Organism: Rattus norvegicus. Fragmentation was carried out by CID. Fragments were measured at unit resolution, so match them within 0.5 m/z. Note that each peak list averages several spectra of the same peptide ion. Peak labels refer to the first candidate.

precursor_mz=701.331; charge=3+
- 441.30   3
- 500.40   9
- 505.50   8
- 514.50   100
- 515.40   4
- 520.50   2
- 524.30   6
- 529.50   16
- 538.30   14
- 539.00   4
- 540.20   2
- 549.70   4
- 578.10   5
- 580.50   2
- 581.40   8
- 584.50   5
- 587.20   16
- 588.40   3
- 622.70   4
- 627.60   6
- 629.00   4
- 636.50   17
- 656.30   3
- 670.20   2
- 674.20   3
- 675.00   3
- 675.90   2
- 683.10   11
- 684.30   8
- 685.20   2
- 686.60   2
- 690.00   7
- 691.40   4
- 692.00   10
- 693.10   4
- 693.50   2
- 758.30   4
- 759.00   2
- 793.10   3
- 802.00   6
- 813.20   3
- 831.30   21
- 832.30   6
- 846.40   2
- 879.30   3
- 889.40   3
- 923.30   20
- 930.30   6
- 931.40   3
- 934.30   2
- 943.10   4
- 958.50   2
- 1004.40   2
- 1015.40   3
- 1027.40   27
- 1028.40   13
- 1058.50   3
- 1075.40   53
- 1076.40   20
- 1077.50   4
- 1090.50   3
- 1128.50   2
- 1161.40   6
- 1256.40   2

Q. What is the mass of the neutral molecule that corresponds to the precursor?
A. With 1.00728 as the proton mass, (m/z − 1.00728) × 3 = 2100.971 Da.

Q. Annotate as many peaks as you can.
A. [(500.40, "y5"), (587.20, "y6"), (831.30, "y8"), (1027.40, "y10"), (514.50, "y10++"), (549.70, "y11++"), (923.30, "y18++"), (958.50, "y19++"), (846.40, "b7"), (1004.40, "b9"), (1075.40, "b10"), (538.30, "b10++"), (636.50, "b12++"), (692.00, "b13-H2O++"), (529.50, "b10-H2O++ or b10-NH3++"), (832.30, "y8 13C"), (1028.40, "y10 13C"), (1076.40, "b10 13C")]

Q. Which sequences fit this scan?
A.
1. WASSREETGAPVEDSPGQAK, probability 99%